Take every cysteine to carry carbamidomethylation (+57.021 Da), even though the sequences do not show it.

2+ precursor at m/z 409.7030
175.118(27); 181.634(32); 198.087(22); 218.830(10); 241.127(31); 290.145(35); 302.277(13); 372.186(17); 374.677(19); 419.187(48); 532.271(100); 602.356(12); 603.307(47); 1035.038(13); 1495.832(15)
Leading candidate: GGTAIEDR
Confidence: 99%
Other contenders: -
PTMs: none | Cleavages seen: 5 of 7 | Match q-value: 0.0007 | Observed mass: 817.391 Da | Termini: one end was not made by the enzyme
Interpreted peaks: y1 (175.118), y2 (290.145), y3 (419.187), y4 (532.271), y5 (603.307), y7-H2O^2+ (372.186), b3-H2O (198.087)

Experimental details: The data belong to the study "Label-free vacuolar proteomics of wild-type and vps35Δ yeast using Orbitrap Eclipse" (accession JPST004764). Species of origin: Saccharomyces cerevisiae. Sample details: strain: BY4741; material: isolated vacuoles; genotype: vps35 deletion; time: stationary phase. The protease used was trypsin. Fragmentation by HCD; spectra measured on Orbitrap Eclipse.